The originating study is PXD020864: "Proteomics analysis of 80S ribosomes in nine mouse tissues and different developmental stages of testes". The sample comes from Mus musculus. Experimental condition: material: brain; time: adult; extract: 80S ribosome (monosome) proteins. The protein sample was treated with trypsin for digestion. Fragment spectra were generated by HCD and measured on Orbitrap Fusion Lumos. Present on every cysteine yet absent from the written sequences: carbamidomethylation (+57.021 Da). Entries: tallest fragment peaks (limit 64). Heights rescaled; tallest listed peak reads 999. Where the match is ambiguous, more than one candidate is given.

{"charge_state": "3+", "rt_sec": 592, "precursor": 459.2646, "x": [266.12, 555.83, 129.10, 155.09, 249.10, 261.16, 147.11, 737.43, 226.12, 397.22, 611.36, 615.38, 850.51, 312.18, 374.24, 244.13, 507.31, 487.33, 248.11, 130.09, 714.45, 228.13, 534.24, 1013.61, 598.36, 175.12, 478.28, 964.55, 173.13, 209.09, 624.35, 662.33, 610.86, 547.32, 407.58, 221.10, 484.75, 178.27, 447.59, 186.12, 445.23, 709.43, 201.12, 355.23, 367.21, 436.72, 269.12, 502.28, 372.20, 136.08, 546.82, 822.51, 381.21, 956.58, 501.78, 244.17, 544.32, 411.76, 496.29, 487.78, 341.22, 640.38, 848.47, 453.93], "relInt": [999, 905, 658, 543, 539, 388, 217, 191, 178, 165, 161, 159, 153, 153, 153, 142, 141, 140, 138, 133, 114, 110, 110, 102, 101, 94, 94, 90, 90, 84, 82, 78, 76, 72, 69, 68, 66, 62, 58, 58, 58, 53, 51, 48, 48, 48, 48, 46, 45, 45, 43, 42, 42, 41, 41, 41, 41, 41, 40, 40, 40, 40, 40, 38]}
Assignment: HQPGGGKVQIINK
Posterior probability: 99%
PTMs: none; Molecular formula: C60H102N20O17; Precursor error: -0.9 ppm; Share of listed intensity explained: 71%; Protein match: Microtubule-associated protein tau (Mapt, P10637); Residues: 560-572; Protein's organism: Mus musculus
Peak labels:
129.10 y1-H2O
130.09 y1-NH3
147.11 y1
186.12 internal GK
226.12 internal QP
228.13 internal VQ
244.13 y2-NH3
244.17 y4^2
248.11 b2-H2O
249.10 b2-NH3
261.16 y2
266.12 b2
269.12 internal PGGG
341.22 internal VQI
372.20 b8-H2O^2
374.24 y3
381.21 b8^2
397.22 internal PGGGK
436.72 b9-NH3^2
445.23 b9^2
487.33 y4
496.29 internal PGGGKV
501.78 b10^2
507.31 y10^2
534.24 b6
547.32 y11-NH3^2
555.83 y11^2
598.36 y5-NH3
611.36 y12-NH3^2
615.38 y5
662.33 b7
714.45 y6
956.58 y9
1013.61 y10